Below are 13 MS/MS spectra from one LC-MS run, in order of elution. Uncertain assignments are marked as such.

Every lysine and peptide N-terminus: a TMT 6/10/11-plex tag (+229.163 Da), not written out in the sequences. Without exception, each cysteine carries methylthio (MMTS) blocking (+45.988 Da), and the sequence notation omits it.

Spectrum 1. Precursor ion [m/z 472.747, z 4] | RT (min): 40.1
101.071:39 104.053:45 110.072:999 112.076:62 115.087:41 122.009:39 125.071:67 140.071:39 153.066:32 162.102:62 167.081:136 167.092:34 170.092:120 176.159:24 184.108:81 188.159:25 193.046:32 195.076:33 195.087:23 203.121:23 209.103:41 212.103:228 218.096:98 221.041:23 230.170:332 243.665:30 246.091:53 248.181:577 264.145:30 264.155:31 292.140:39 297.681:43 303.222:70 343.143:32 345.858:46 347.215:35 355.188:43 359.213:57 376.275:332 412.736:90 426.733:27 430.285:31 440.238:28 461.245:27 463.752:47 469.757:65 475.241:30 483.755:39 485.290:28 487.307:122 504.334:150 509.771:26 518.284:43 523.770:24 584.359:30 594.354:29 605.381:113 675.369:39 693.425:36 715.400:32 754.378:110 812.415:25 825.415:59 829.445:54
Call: PNMVTPGHACTQK [0.85] / none of these [0.15]
Modified residues: only the fixed ones
Chemical formula: C74[13C]8H136N20[15N]2O22S3
Monoisotopic mass: 1886.9571 Da
From protein: Fructose-bisphosphate aldolase A (ALDOA, P00883)
Observed mass: 1886.959 Da
Residues the ladder does not order: P1-H8
Marked peaks:
- y1, 376.275
- y2, 504.334
- y3, 605.381
- y4, 754.378
- y5, 825.415
- y2-NH3, 487.307
- b8-NH3++, 523.770
- internal-PGH, 292.140
- Q immonium, 101.071
- M immonium, 104.053
- H immonium, 110.072
- cleaved tag, 230.170

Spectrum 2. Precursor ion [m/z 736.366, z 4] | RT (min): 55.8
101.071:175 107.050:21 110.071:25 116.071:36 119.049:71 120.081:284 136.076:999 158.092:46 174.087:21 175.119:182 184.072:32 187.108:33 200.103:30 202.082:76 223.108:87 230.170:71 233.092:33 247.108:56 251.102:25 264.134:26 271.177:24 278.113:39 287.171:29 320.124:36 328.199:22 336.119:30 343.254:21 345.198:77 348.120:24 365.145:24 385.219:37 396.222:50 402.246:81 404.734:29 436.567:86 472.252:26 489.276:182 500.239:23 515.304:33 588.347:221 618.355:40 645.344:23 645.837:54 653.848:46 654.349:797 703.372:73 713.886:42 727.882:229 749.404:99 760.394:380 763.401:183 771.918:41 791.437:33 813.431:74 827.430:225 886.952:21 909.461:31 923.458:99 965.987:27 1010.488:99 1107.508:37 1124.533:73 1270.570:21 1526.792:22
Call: N(deam)GLHRPVSTDFAQYNSYGDVSGGIR isolated at M+2 [0.90]
Modified residues: deamidation on N1
Chemical formula: C125[13C]4H195N36[15N]O42
Monoisotopic mass: 2939.4365 Da
From protein: Actin binding LIM protein 1 (ABLIM1, G1U0Q0)
Observed mass: 2941.435 Da (M+2 peak)
Residues the ladder does not order: G2-L3, H4-R5, P6-D10, G22-I24
Marked peaks:
- y1, 175.119
- y4, 402.246
- y5, 489.276
- y6, 588.347
- y7, 703.372
- y8, 760.394
- y9, 923.458
- y10, 1010.488
- y11, 1124.533
- b1, 345.198
- b3, 515.304
- b5++, 404.734
- b10++, 654.349
- b10+++, 436.567
- b11++, 727.882
- b12++, 763.401
- b13++, 827.430
- b15++, 965.987
- y1-NH3, 158.092
- y2-NH3, 271.177
- y3-NH3, 328.199
- y4-NH3, 385.219
- y5-NH3, 472.252
- y11-NH3, 1107.508
- y12-NH3, 1270.570
- b5-NH3, 791.437
- b5-NH3++, 396.222
- b10-H2O++, 645.344
- b10-NH3++, 645.837
- internal-NS-CO, 174.087
- internal-NS-H2O, 184.072
- internal-VS, 187.108
- internal-AQ, 200.103
- internal-NS, 202.082
- internal-SY-CO, 223.108
- internal-SY-H2O, 233.092
- internal-SY, 251.102
- internal-YN, 278.113
- internal-YGD, 336.119
- internal-YNS, 365.145
- internal-PVSTD, 500.239
- Q immonium, 101.071
- H immonium, 110.071
- F immonium, 120.081
- Y immonium, 136.076
- cleaved tag, 230.170

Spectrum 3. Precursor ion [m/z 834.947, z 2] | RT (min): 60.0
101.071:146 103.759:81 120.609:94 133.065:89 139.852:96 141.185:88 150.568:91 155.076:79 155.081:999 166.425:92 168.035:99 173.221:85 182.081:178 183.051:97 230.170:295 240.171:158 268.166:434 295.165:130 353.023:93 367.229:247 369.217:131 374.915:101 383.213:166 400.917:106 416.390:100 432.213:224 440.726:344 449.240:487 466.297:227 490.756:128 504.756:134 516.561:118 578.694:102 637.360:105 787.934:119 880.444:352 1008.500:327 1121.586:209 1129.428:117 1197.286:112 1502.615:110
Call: HVNGQDQIVPGLY [0.99]
Modified residues: only the fixed ones
Chemical formula: C72[13C]4H118N19[15N]O22
Monoisotopic mass: 1667.8834 Da
From protein: Succinate dehydrogenase [ubiquinone] flavoprotein subunit, mitochondrial (SDHA, G1U7G6)
Observed mass: 1667.879 Da
Cleavage: one end was not made by the enzyme
Residues the ladder does not order: N3-G4, Q5-D6, P10-G11
Marked peaks:
- y1, 182.081
- y2, 295.165
- y4, 449.240
- b1, 367.229
- b2, 466.297
- b4, 637.360
- b6, 880.444
- b6++, 440.726
- b7, 1008.500
- b7++, 504.756
- b8, 1121.586
- b6-NH3++, 432.213
- internal-PGL, 268.166
- Q immonium, 101.071
- cleaved tag, 230.170

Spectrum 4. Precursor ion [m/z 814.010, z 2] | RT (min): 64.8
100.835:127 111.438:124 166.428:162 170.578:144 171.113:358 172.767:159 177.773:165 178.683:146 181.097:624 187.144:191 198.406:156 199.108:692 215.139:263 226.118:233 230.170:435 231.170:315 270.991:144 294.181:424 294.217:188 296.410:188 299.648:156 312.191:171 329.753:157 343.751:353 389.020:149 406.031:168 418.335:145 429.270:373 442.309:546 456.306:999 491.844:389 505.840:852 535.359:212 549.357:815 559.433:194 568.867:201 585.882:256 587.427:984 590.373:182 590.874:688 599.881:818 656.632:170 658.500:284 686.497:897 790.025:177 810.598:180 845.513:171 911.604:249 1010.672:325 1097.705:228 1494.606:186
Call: KVPQVSTPTLV [0.90]
Modified residues: only the fixed ones
Chemical formula: C69[13C]8H133N15[15N]2O20
Monoisotopic mass: 1626.0122 Da
Observed mass: 1626.005 Da
Cleavage: one end was not made by the enzyme
Residues the ladder does not order: P3-Q4, P8-T9, L10-V11
Marked peaks:
- y2, 231.170
- y4, 429.270
- b1, 587.427
- b2, 686.497
- b4, 911.604
- b5, 1010.672
- b5++, 505.840
- b6, 1097.705
- b6++, 549.357
- b7++, 599.881
- b7-H2O++, 590.874
- a1, 559.433
- a2, 658.500
- internal-TP-CO, 171.113
- internal-TP-H2O, 181.097
- internal-TL-CO, 187.144
- internal-TP, 199.108
- internal-TL, 215.139
- internal-PQ, 226.118
- internal-PTL-H2O, 294.181
- internal-PTL, 312.191
- cleaved tag, 230.170

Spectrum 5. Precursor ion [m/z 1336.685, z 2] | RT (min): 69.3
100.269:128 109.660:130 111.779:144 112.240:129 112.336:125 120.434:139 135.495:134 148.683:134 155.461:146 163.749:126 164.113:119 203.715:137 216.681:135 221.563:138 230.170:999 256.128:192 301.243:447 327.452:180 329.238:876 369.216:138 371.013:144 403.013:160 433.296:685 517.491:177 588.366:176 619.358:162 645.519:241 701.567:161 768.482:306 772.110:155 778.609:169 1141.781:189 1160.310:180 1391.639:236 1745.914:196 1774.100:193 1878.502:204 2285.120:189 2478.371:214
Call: VPSALAPASQEPSPAACAEADGK isolated at M+1 [0.60] / none of these [0.40]
Observed mass: 2671.355 Da (M+1 peak)
Marked peaks:
- y2, 433.296
- y4, 619.358
- y12, 1391.639
- b1, 329.238
- b6, 768.482
- a1, 301.243
- internal-PSA, 256.128
- cleaved tag, 230.170

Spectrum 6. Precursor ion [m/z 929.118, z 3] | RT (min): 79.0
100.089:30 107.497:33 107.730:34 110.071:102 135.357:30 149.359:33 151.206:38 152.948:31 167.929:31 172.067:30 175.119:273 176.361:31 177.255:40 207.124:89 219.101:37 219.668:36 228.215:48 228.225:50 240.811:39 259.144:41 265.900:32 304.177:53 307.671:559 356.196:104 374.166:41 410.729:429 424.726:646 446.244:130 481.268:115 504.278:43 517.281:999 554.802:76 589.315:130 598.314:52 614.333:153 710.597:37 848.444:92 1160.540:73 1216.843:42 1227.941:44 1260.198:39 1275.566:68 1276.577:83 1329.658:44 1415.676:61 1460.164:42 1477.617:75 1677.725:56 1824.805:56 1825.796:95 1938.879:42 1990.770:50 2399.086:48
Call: SEAPPHIFSISDN(deam)AYQYMLTDR [0.98]
Modified residues: deamidation on N13
Chemical formula: C121[13C]4H186N29[15N]O40S
Monoisotopic mass: 2784.3268 Da
From protein: Myosin-7 (MYH7, G1TW48)
Observed mass: 2784.332 Da
Residues the ladder does not order: S1-E2, P5-H6, S11-D12, A14-M18, L19-D21
Marked peaks:
- y1, 175.119
- y4, 504.278
- y9, 1160.540
- y10, 1275.566
- y12, 1477.617
- y14, 1677.725
- y15, 1824.805
- b2, 446.244
- b3, 517.281
- b4, 614.333
- b6, 848.444
- b6++, 424.726
- b7++, 481.268
- b8++, 554.802
- b9++, 598.314
- y3-NH3, 374.166
- b9-H2O++, 589.315
- H immonium, 110.071
- y10 M+1, 1276.577
- y15 M+1, 1825.796

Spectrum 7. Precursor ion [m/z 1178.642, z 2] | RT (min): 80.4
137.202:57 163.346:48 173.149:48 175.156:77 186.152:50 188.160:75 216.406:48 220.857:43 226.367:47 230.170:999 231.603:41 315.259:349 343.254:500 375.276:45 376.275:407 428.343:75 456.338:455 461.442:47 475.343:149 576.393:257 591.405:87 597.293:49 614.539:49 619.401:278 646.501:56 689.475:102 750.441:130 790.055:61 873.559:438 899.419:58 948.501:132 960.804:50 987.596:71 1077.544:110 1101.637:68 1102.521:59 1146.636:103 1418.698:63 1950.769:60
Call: ILYMM(ox)DEINNPSLTVK isolated at M+1 [0.98]
Modified residues: oxidation on M5
Chemical formula: C99[13C]8H177N21[15N]2O31S2
Monoisotopic mass: 2354.2631 Da
Observed mass: 2355.269 Da (M+1 peak)
Residues the ladder does not order: M5-I8, P11-S12
Marked peaks:
- y1, 376.275
- y2, 475.343
- y3, 576.393
- y4, 689.475
- y6, 873.559
- y7, 987.596
- y8, 1101.637
- b1, 343.254
- b2, 456.338
- b3, 619.401
- b4, 750.441
- b6-CH4SO, 948.501
- b7-CH4SO, 1077.544
- a1, 315.259
- a2, 428.343
- a3, 591.405
- cleaved tag, 230.170

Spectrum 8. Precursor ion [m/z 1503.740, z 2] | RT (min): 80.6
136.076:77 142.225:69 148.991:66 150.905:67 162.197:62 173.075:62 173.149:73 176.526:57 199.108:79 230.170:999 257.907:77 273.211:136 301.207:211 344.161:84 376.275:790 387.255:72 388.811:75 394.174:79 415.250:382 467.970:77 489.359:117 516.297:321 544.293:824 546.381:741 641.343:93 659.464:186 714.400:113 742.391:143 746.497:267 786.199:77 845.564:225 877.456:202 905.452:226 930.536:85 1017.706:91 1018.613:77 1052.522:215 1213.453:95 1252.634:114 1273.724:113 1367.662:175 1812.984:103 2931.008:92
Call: ANEPTYFTVDCSEAGQGDVSIGIK isolated at M+1 [0.99]
Modified residues: only the fixed ones
Chemical formula: C124[13C]8H207N29[15N]2O44S2
Monoisotopic mass: 3004.4564 Da
From protein: Filamin C (FLNC, A0A5F9DNN5)
Observed mass: 3005.465 Da (M+1 peak)
Residues the ladder does not order: T8-V9, C11-E13, A14-D18
Marked peaks:
- y1, 376.275
- y2, 489.359
- y3, 546.381
- y4, 659.464
- y5, 746.497
- y6, 845.564
- y11, 1273.724
- b1, 301.207
- b2, 415.250
- b3, 544.293
- b4, 641.343
- b5, 742.391
- b6, 905.452
- b7, 1052.522
- b9, 1252.634
- b10, 1367.662
- a1, 273.211
- a2, 387.255
- a3, 516.297
- a5, 714.400
- a6, 877.456
- internal-PT, 199.108
- Y immonium, 136.076
- cleaved tag, 230.170

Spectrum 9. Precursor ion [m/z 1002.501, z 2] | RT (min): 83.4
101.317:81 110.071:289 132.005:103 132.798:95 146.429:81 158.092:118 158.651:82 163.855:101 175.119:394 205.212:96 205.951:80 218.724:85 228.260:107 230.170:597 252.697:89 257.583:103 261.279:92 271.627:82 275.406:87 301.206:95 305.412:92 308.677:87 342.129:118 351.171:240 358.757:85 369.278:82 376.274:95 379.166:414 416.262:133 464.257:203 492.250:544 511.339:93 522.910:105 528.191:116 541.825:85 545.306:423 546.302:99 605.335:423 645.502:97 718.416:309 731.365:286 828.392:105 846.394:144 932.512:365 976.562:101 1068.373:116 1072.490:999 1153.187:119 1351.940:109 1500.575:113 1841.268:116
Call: CILLVDPEDADELQR [0.99]
Modified residues: only the fixed ones
Chemical formula: C82[13C]4H143N20[15N]O29S2
Monoisotopic mass: 2002.9907 Da
From protein: Probable D-lactate dehydrogenase, mitochondrial (LDHD, G1SGE9)
Observed mass: 2002.987 Da
Cleavage: one end was not made by the enzyme
Residues the ladder does not order: V5-D6, P7-E8, A10-D11, L13-Q14
Marked peaks:
- y1, 175.119
- y3, 416.262
- y4, 545.306
- y6, 731.365
- y7, 846.394
- y9, 1072.490
- b1, 379.166
- b2, 492.250
- b3, 605.335
- b4, 718.416
- b6, 932.512
- y1-NH3, 158.092
- a1, 351.171
- a2, 464.257
- internal-DPE, 342.129
- internal-PEDAD, 528.191
- cleaved tag, 230.170

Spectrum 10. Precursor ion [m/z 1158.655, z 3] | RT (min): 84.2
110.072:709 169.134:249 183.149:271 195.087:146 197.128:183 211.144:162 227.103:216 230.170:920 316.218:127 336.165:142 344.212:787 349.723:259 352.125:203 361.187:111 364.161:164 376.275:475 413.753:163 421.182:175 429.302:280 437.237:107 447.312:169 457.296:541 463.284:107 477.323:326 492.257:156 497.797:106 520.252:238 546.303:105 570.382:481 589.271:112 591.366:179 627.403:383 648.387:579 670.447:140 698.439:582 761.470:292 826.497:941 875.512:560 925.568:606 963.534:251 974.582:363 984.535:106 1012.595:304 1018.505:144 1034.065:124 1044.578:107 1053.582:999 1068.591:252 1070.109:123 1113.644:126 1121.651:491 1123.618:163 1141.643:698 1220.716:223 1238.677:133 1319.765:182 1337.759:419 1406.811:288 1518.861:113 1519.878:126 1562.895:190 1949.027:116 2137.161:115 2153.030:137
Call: NILGAQVSEPVPLPEHGVSVVFVNLGNTK isolated at M+1 [0.99]
Modified residues: only the fixed ones
Chemical formula: C152[13C]8H260N38[15N]2O45
Monoisotopic mass: 3471.9495 Da
Observed mass: 3472.943 Da (M+1 peak)
Residues the ladder does not order: P10-V11, P12-L13, P14-H16, S19-V20
Marked peaks:
- y1, 376.275
- y2, 477.323
- y3, 591.366
- y4, 648.387
- y5, 761.470
- y6, 875.512
- y7, 974.582
- y8, 1121.651
- y9, 1220.716
- y11, 1406.811
- y13, 1562.895
- y16++, 963.534
- b1, 344.212
- b2, 457.296
- b3, 570.382
- b4, 627.403
- b5, 698.439
- b6, 826.497
- b7, 925.568
- b8, 1012.595
- b9, 1141.643
- b11, 1337.759
- b17++, 984.535
- b18++, 1034.065
- b9-H2O, 1123.618
- b19-NH3, 2137.161
- a1, 316.218
- a2, 429.302
- a5, 670.447
- a9, 1113.644
- internal-PV-CO, 169.134
- internal-PL-CO, 183.149
- internal-HG, 195.087
- internal-PV, 197.128
- internal-PL, 211.144
- internal-EP, 227.103
- internal-FVN, 361.187
- internal-PEH, 364.161
- internal-PEHG, 421.182
- internal-PLPE, 437.237
- internal-PEHGV, 520.252
- H immonium, 110.072
- cleaved tag, 230.170

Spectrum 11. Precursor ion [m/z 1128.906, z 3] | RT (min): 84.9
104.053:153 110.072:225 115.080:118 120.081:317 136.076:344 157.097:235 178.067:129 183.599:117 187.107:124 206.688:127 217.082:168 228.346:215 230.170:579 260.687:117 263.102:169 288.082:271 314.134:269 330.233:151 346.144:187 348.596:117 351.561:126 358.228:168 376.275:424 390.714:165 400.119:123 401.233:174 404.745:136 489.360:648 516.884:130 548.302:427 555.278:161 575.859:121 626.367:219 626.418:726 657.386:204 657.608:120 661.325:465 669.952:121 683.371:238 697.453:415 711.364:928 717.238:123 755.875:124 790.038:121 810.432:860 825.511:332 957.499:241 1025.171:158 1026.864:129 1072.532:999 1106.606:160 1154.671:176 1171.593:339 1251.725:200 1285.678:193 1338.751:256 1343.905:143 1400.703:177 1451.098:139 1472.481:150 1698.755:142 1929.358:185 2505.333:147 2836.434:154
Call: GNFYVFDVLDEN(deam)GDMVSPSEIQAHLK isolated at M+1 [0.75] / GNFYVFDVLDENGDMVSPSEIQAHLK isolated at M+2 [0.10]
From protein: Carnitine O-palmitoyltransferase 2, mitochondrial (CPT2, G1TC19)
Observed mass: 3383.696 Da (M+1 peak)
Marked peaks (best match):
- y1, 376.275
- y2, 489.360
- y3, 626.418
- y4, 697.453
- y5, 825.511
- y8, 1154.671
- y9, 1251.725
- y9++, 626.367
- y10, 1338.751
- b2, 401.233
- b3, 548.302
- b4, 711.364
- b5, 810.432
- b6, 957.499
- b7, 1072.532
- b8, 1171.593
- y5-NH3++, 404.745
- a4, 683.371
- internal-VS, 187.107
- internal-SE, 217.082
- internal-FD, 263.102
- internal-N(deam)GD, 288.082
- internal-PSE, 314.134
- internal-DMV, 346.144
- internal-PSEIQ, 555.278
- M immonium, 104.053
- H immonium, 110.072
- F immonium, 120.081
- Y immonium, 136.076
- cleaved tag, 230.170

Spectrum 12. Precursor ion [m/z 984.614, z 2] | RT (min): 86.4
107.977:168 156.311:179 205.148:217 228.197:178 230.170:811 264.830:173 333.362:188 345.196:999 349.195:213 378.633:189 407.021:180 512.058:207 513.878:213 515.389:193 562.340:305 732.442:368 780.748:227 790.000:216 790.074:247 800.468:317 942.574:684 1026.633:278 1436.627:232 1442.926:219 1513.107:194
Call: N(deam)LAGTLILPLGIGEK [0.75] / none of these [0.25]
Observed mass: 1967.213 Da
Marked peaks:
- y3, 562.340
- y5, 732.442
- y7, 942.574
- b1, 345.196
- b6, 800.468
- b8, 1026.633
- cleaved tag, 230.170

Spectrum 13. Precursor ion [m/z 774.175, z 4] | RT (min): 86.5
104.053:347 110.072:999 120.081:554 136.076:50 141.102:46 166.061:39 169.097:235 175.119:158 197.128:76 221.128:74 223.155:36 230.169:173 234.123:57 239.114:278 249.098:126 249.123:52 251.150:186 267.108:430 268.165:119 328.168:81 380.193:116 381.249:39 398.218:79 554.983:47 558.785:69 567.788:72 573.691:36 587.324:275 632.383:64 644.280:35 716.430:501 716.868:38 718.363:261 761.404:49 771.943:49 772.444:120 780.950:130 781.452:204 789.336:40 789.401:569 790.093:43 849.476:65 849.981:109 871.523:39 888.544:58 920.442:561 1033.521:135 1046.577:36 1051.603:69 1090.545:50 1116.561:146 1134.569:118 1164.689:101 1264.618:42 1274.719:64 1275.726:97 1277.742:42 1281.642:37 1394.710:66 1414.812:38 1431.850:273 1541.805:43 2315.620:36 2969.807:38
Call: IEDMAMLTFLHEPAVLYNLKER isolated at M+2 [0.99]
Modified residues: only the fixed ones
Chemical formula: C135[13C]8H229N31[15N]2O38S2
Monoisotopic mass: 3090.6652 Da
From protein: Myosin-7 (MYH7, G1TW48)
Observed mass: 3092.671 Da (M+2 peak)
Residues the ladder does not order: I1-D3, P13-A14, N18-E21
Marked peaks:
- y1, 175.119
- y5, 888.544
- y6, 1051.603
- y7, 1164.689
- y8++, 632.383
- y10, 1431.850
- y10++, 716.430
- y11++, 780.950
- y12++, 849.476
- b3, 587.324
- b4, 718.363
- b5, 789.401
- b6, 920.442
- b7, 1033.521
- b8, 1134.569
- b9, 1281.642
- b10, 1394.710
- y5-NH3, 871.523
- y10-NH3, 1414.812
- y11-H2O++, 771.943
- y11-NH3++, 772.444
- b8-H2O, 1116.561
- a5, 761.404
- internal-PA-CO, 141.102
- internal-PA, 169.097
- internal-TF-CO, 221.128
- internal-LH-CO, 223.155
- internal-HE-CO, 239.114
- internal-HE-H2O, 249.098
- internal-TF, 249.123
- internal-LH, 251.150
- internal-HE, 267.108
- internal-PAV, 268.165
- internal-LHE, 380.193
- internal-PAVL, 381.249
- internal-FLH, 398.218
- M immonium, 104.053
- H immonium, 110.072
- F immonium, 120.081
- Y immonium, 136.076
- cleaved tag, 230.169
- y11++ M+1, 781.452
- y12++ M+1, 849.981

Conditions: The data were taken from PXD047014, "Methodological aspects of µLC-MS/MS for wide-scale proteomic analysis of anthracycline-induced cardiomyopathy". The material is from Oryctolagus cuniculus. Conditions of this sample: strain: New Zealand White; material: left ventricular myocardium; tmt channels: daunorubicin-treated and saline control, 3 animals each. Cleaved with trypsin. Acquired on Q Exactive with HCD.